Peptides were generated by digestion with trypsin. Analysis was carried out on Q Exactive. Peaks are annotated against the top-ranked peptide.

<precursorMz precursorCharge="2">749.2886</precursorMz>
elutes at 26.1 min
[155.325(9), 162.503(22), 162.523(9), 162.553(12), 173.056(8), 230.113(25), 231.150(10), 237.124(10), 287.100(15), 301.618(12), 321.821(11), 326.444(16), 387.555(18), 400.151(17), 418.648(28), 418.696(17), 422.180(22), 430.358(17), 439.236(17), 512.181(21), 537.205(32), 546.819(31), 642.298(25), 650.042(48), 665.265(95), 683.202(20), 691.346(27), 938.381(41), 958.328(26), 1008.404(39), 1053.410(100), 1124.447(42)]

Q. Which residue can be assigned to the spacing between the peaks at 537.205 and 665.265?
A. The gap equals 128.060 and corresponds to glutamine (Q), which has a residue mass of 128.059.

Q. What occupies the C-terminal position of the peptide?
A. R (arginine).

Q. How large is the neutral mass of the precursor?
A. 1496.563 Da, i.e. (m/z − 1.00728) × 2.

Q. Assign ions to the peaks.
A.
mz,ion
173.056,b(2)
287.100,b(3)
422.180,y(3)
537.205,y(4)
665.265,y(5)
938.381,y(7)
1053.410,y(8)
1124.447,y(9)

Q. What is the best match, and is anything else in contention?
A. DGNSADC[+57.0215]IQDC[+57.0215]SR
ID confidence: firm
Also possible: -

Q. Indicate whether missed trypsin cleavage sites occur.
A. Count: 0.

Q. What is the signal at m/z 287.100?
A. It is b(3) at m/z 287.100: the first 3 residues (DGN), charge 1+.

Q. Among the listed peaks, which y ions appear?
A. y3, y4, y5, y7, y8 and y9.